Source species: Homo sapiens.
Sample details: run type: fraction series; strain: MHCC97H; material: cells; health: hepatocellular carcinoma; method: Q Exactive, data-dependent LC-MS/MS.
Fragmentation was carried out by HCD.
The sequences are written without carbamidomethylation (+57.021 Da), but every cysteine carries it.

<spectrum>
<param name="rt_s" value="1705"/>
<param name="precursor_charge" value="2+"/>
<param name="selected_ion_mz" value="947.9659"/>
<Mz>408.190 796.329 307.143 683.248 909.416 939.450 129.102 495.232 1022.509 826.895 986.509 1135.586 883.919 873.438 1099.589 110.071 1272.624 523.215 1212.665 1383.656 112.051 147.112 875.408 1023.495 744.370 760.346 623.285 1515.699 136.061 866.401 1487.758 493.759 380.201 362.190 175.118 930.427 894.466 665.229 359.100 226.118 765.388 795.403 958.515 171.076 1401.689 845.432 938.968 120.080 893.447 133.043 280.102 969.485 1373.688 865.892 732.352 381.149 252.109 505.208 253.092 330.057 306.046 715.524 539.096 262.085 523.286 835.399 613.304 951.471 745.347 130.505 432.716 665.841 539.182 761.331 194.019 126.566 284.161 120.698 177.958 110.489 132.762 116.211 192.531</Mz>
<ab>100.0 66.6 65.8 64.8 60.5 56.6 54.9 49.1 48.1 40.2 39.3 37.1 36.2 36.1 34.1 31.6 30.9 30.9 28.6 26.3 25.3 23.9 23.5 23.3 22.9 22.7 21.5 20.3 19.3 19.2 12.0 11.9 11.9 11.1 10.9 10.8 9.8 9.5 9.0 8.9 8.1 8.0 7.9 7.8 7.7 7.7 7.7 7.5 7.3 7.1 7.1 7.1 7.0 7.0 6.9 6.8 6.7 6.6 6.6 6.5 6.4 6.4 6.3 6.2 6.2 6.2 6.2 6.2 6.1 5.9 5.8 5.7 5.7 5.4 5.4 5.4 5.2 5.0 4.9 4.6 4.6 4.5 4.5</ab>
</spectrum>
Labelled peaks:
147.112,y(1)
307.143,y(2)
408.190,y(3)
523.215,y(4)
683.248,y(5)
796.329,y(6)
909.416,y(7)
1022.509,y(8)
1135.586,y(9)
1272.624,y(10)
1515.699,y(12)
826.895,y(13)++
883.919,y(14)++
380.201,b(3)
495.232,b(4)
623.285,b(5)
760.346,b(6)
873.438,b(7)
986.509,b(8)
493.759,b(8)++
1099.589,b(9)
1212.665,b(10)
1487.758,b(12)
744.370,b(12)++
129.102,y(1)-H2O
505.208,y(4)-H2O
665.229,y(5)-H2O
1383.656,y(11)-NH3
875.408,y(14)-NH3++
226.118,b(2)-NH3
362.190,b(3)-H2O
969.485,b(8)-NH3
865.892,b(14)-H2O++
866.401,b(14)-NH3++
732.352,a(6)
845.432,a(7)
958.515,a(8)
938.968,precursor-H2O++
939.450,precursor-NH3++
252.109,NH internal
253.092,HD internal
262.085,TC internal
381.149,HDQ internal
110.071,imm(H)
133.043,imm(C(cam))
Potential peptides: {"KNHDQHLLLLCDTCK": "confident, 99%"}
Elemental formula: C79H131N25O25S2; Mass error: -0.9 ppm; Share of listed intensity explained: 81%; Cleavages seen: 14 of 14; Protein's organism: Homo sapiens; Measured neutral mass: 1893.917 Da